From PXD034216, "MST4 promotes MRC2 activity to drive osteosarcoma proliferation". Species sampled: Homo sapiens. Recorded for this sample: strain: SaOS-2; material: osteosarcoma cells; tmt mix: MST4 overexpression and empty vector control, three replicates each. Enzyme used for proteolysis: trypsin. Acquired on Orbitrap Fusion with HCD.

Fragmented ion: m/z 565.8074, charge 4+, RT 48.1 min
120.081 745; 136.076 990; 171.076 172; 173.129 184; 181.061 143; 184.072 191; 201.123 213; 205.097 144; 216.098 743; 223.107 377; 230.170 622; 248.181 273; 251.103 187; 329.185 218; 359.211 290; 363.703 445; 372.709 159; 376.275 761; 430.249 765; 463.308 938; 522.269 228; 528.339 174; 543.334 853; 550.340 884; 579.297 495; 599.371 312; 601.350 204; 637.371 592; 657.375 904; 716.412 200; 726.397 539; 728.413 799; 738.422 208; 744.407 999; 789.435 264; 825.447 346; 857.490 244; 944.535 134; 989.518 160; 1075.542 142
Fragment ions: 136.076: imm(Y), 173.129: SL-CO internal, 201.123: SL internal, 216.098: SQ internal, 223.107: SY-CO internal, 230.170: tag ion, 251.103: SY internal, 359.211: b(1), 376.275: y(1), 430.249: b(2), 463.308: y(2), 543.334: b(3), 550.340: y(3), 637.371: y(4), 657.375: b(4), 716.412: a(5), 726.397: b(5)-H2O, 738.422: y(5), 744.407: b(5), 825.447: y(6), 857.490: b(6), 944.535: b(7), 1075.542: y(8)
Proposed peptide: [TMT6plex]-EALNSLSQLSYSTSSSK[TMT6plex]
Estimated confidence: near certain
Modifications: a TMT 6/10/11-plex tag on the N-terminus and a TMT 6/10/11-plex tag on K17 | Chemical formula: C91[13C]8H164N22[15N]2O35 | Calculated mass: 2259.2000 Da | Error: +0.2 ppm | Explained intensity: 70% | Bond coverage: 14 of 16 | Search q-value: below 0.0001 | Measured neutral mass: 2259.200 Da | Residues whose order the peaks leave open: Q8-L9, S10-Y11